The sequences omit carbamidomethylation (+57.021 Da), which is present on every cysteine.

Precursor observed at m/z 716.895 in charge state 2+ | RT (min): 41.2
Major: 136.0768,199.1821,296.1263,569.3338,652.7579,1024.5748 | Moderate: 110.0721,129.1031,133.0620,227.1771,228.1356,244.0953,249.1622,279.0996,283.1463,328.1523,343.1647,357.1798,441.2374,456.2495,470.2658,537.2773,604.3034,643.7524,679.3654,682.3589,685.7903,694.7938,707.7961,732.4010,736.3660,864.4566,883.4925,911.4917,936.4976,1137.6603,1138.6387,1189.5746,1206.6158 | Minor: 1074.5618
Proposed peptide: IINEVKPTEIYN [near certain]
Modified residues: none
Calculated mass: 1431.7609 Da
Explained intensity: 66%
Bonds covered: 6 of 11
Protein match: GDP-mannose 4,6 dehydratase (GMDS, O60547)
Protein's organism: Homo sapiens
Order taken from the database: N3-E4, K6-E9
Assigned peaks:
ion	m/z
y1	133.0620
Imm-Y	136.0768
a2	199.1821
b2	227.1771
int(IN)	228.1356
int(NE)	244.0953
y2-17	279.0996
y2	296.1263
int(PTE)	328.1523
int(NEV)	343.1647
int(INE)	357.1798
int(PTEI)	441.2374
int(INEV)	456.2495
b4	470.2658
b5	569.3338
int(PTEIY)	604.3034
y7	864.4566
b9	1024.5748
y9-18	1074.5618
b10	1137.6603
y10-17	1189.5746
y10	1206.6158

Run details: Sample organism: Homo sapiens. The method of fragmentation was HCD.